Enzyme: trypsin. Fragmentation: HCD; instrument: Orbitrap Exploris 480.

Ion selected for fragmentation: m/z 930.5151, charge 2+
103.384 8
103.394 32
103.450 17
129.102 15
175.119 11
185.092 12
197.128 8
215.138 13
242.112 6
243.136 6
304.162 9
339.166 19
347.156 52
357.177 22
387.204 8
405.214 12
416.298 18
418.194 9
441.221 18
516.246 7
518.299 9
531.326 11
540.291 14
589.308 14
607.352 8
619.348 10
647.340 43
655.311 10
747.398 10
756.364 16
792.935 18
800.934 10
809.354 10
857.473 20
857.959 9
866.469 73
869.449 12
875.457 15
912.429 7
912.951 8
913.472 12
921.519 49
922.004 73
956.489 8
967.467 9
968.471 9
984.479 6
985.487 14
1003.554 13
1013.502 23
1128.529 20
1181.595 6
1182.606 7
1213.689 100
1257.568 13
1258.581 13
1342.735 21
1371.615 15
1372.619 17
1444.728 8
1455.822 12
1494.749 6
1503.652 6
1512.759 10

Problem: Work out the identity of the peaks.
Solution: 1213.689 (y10) | 866.469 (y14(2+)) | 922.004 (p-NH3(2+)) | 921.519 (p-H2O(2+)) | 647.340 (b5) | 1342.735 (y11) | 857.473 (b7) | 792.935 (y13(2+)) | 416.298 (y3) | 875.457 (y7) | 129.102 (y1-H2O) | 1003.554 (y8) | 215.138 (int. EL-CO) | 1455.822 (y12) | 405.214 (b3) | 531.326 (y4) | 619.348 (a5) | 747.398 (y6) | 857.959 (y14-NH3(2+)) | 518.299 (b4) | 387.204 (b3-H2O) | 607.352 (y10(2+)) | 1444.728 (b12) | 243.136 (int. EL)

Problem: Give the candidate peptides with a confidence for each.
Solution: KFELEPIKQSEDRLK (prob. 99%)

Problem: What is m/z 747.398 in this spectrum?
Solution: The annotation at m/z 747.398 is y6, which stands for the last 6 residues (SEDRLK), charge 1+.

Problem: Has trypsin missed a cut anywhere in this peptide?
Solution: The count is 3, after K1, K8 and R13.

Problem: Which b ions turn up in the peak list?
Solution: b3, b4, b5, b7 and b12.

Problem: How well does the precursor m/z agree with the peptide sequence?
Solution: Theoretical m/z 930.5149; mass error +0.2 ppm.